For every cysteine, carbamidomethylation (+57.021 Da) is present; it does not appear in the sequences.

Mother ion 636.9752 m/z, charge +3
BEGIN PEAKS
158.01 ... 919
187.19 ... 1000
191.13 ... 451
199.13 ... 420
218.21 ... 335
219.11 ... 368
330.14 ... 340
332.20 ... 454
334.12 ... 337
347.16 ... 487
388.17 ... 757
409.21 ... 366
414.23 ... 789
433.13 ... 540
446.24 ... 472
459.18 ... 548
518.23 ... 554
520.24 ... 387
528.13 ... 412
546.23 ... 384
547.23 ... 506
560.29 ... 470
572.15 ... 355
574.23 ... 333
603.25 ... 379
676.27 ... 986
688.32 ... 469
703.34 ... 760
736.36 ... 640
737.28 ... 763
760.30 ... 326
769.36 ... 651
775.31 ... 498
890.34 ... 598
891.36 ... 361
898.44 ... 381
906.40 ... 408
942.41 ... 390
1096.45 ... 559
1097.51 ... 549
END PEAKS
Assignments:
ion	m/z
y2	218.21
y3	347.16
y4	446.24
y5	547.23
y6	676.27
y7	775.31
b4	433.13
b5	546.23
y8 or b8	890.34
Best match: TIAM(ox)IQESEDVETVEAK, probability 99%
PTMs: oxidation on M4 | Elemental formula: C79H133N19O33S | Monoisotopic mass: 1907.9034 Da | Matched intensity: 23% | Bond coverage: 8 of 16 | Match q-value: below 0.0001 | Order not fixed by the main ion series: T1-M4, Q6-D10, A16-K17

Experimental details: The sample is from Trichodesmium erythraeum IMS101. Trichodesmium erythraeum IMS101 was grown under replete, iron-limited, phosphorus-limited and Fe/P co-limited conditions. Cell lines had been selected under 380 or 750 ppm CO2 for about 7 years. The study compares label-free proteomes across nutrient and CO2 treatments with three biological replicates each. Conditions of this sample: strain: IMS101. Protein cleavage by trypsin. Spectrometer: Orbitrap Fusion. Fragment m/z values are accurate only to about 0.5.